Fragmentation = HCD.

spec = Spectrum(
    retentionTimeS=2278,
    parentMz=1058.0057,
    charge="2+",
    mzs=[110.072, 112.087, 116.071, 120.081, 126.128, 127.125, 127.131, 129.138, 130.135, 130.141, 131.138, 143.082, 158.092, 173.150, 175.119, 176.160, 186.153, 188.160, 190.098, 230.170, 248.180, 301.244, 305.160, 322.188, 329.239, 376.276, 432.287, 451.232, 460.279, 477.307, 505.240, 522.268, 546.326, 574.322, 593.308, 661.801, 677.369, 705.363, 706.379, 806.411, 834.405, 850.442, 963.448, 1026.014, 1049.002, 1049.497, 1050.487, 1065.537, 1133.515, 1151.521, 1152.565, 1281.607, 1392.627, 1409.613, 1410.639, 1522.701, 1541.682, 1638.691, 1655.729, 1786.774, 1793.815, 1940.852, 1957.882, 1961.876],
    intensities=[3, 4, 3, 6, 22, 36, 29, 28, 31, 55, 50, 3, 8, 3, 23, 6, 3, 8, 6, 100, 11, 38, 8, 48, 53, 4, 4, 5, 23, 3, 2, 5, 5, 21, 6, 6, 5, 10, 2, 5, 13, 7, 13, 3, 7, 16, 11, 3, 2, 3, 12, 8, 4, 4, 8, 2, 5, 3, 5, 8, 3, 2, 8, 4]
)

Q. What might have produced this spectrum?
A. TKVMNMEESTNGSLAAEFR, strong

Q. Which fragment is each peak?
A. 322.188 -> y2, 175.119 -> y1, 1049.497 -> precursor-NH3++, 1152.565 -> y11, 305.160 -> y2-NH3, 158.092 -> y1-NH3, 1786.774 -> y16, 1410.639 -> y13, 1281.607 -> y12, 1049.002 -> precursor-H2O++, 850.442 -> y8, 661.801 -> b12++, 120.081 -> immonium F, 593.308 -> y5, 1541.682 -> y14, 1655.729 -> y15, 522.268 -> y4, 451.232 -> y3, 112.087 -> immonium R-NH3, 1409.613 -> b13, 1392.627 -> y13-H2O, 1793.815 -> b17, 1065.537 -> y10, 1638.691 -> y15-NH3, 1151.521 -> b10, 505.240 -> y4-NH3, 1940.852 -> b18, 706.379 -> y6, 1522.701 -> b14, 1133.515 -> b10-H2O

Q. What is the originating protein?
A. Signal transducer and activator of transcription 1-alpha/beta (STAT1, P42224), residues 387 to 405.